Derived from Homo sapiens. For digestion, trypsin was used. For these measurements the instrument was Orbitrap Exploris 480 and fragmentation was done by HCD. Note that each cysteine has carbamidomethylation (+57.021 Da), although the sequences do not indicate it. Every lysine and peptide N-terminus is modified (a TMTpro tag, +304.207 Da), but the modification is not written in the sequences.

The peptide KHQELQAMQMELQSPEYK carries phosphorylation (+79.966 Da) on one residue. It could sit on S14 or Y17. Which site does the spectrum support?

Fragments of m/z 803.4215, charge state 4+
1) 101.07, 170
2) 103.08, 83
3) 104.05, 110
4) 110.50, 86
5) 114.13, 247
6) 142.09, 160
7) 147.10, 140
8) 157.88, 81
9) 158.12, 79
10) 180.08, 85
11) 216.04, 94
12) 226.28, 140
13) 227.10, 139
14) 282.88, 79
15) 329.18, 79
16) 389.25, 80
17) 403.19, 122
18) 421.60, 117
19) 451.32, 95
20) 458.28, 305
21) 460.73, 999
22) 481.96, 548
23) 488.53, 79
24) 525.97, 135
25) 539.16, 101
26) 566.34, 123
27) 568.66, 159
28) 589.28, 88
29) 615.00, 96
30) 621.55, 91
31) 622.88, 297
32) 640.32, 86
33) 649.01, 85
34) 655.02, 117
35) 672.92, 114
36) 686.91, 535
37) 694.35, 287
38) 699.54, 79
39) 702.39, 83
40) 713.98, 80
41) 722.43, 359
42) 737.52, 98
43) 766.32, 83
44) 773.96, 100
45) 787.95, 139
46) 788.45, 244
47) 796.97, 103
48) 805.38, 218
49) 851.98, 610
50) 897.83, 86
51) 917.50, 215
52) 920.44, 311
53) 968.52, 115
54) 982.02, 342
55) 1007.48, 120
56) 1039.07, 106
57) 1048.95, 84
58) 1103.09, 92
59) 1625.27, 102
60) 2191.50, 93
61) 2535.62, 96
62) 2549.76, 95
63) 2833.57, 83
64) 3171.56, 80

The location is Y17: KHQELQAMQMELQSPEY[Phospho]K. With the modification on Y17 there is a fit to y4^2 at 460.73, y2 at 694.35 and y4 at 920.44; with it on S14 there is not.

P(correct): 0.99
Peak identities: y1 at 451.32 | y2 at 694.35 | y4 at 920.44 | y4^2 at 460.73 | y5 at 1007.48 | b1 at 737.52 | b4^2 at 566.34 | b5^2 at 622.88 | b6^2 at 686.91 | b6^3 at 458.28 | b7^2 at 722.43 | b7^3 at 481.96 | b8^2 at 787.95 | b9^2 at 851.98 | b10^2 at 917.50 | b11^2 at 982.02 | b11^3 at 655.02 | y3-H2O at 805.38 | y3-H2O^2 at 403.19 | internal PE at 227.10 | internal LQS at 329.18 | imm Q at 101.07 | imm M at 104.05 | imm Y(ph) at 216.04 | b8^2+i at 788.45